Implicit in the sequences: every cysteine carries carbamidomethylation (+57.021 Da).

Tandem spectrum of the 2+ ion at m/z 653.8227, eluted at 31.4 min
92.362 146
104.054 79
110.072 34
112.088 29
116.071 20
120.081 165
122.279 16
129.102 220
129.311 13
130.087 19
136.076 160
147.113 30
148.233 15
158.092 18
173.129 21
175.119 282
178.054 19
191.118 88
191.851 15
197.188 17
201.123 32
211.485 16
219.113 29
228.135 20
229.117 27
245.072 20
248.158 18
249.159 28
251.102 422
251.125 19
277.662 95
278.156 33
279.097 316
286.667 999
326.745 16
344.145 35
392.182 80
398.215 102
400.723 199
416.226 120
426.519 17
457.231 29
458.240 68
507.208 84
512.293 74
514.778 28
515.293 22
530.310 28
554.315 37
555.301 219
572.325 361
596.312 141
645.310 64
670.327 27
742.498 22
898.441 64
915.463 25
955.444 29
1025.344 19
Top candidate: DYLDLDPSGRR
Estimated confidence: almost certain, 99%
Modifications: none
Calculated monoisotopic mass: 1305.6313 Da
Precursor error: -0.4 ppm
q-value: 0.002
Stretches of unproven order: L5-D6, P7-R10
Ion assignments: y1 = 175.119; y5 = 572.325; y5++ = 286.667; y7++ = 400.723; y8 = 915.463; y8++ = 458.240; y9++ = 514.778; y10++ = 596.312; b2 = 279.097; b3 = 392.182; b4 = 507.208; y1-NH3 = 158.092; y5-H2O = 554.315; y5-NH3 = 555.301; y5-H2O++ = 277.662; y5-NH3++ = 278.156; y6-NH3 = 670.327; y8-NH3 = 898.441; a2 = 251.102; precursor-NH3++ = 645.310; int(LD-CO) = 201.123; int(LD) = 229.117; int(DLD) = 344.145; int(PSGR) = 398.215; int(LDLD) = 457.231; Imm-R-NH3 = 112.088; Imm-Y = 136.076

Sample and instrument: Taxonomy: Salmo salar. Sample conditions: material: skin mucus; time: 7 weeks of feeding. Enzymatic digestion was performed using trypsin. Measured on Q Exactive (HCD).